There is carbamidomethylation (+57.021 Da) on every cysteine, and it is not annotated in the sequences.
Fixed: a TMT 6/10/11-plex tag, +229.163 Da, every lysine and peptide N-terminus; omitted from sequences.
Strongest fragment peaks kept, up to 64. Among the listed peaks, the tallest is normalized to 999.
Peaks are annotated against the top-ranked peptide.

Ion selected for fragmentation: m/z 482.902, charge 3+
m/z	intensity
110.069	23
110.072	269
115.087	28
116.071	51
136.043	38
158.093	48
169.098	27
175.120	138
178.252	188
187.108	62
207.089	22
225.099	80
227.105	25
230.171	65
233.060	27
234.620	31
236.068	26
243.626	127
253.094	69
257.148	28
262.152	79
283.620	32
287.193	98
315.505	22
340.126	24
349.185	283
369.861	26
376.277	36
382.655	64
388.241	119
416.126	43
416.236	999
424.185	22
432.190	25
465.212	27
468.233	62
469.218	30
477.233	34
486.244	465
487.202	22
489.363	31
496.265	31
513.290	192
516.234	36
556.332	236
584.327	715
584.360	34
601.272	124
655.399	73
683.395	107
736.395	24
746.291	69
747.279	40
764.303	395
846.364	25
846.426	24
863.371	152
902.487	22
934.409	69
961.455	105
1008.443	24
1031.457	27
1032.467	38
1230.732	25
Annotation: 175.120 (y1) | 262.152 (y2) | 349.185 (y3) | 486.244 (y4) | 243.626 (y4^2+) | 601.272 (y5) | 764.303 (y6) | 382.655 (y6^2+) | 863.371 (y7) | 432.190 (y7^2+) | 934.409 (y8) | 1031.457 (y9) | 516.234 (y9^2+) | 287.193 (b1) | 416.236 (b2) | 513.290 (b3) | 584.327 (b4) | 683.395 (b5) | 846.426 (b6) | 961.455 (b7) | 158.093 (y1-NH3) | 468.233 (y4-H2O) | 469.218 (y4-NH3) | 234.620 (y4-H2O^2+) | 746.291 (y6-H2O) | 747.279 (y6-NH3) | 388.241 (a2) | 556.332 (a4) | 655.399 (a5) | 169.098 (PA internal) | 207.089 (HS-H2O internal) | 225.099 (HS internal) | 227.105 (EP internal) | 253.094 (DH internal) | 340.126 (DHS internal) | 416.126 (M[+31.9898]DH internal) | 110.072 (imm(H)) | 230.171 (whole tag)
First choice: GEPAVM[+31.9898]DHSSR
Assignment confidence: 0.90
Modified residues: dioxidation on M6 | Formula: C55[13C]4H96N17[15N]O22S | Calculated monoisotopic mass: 1445.6772 Da | Explained intensity: 85% | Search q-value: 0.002 | Protein's organism: Desulfitobacterium hafniense

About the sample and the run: The biological material was derived from Desulfitobacterium hafniense DCB-2. The sample: strain: DCB-2; material: cells; extract: OFF-Gel peptide fraction; fraction: 04. The protein sample was treated with trypsin for digestion. Spectra were recorded on Orbitrap Fusion Lumos using HCD fragmentation.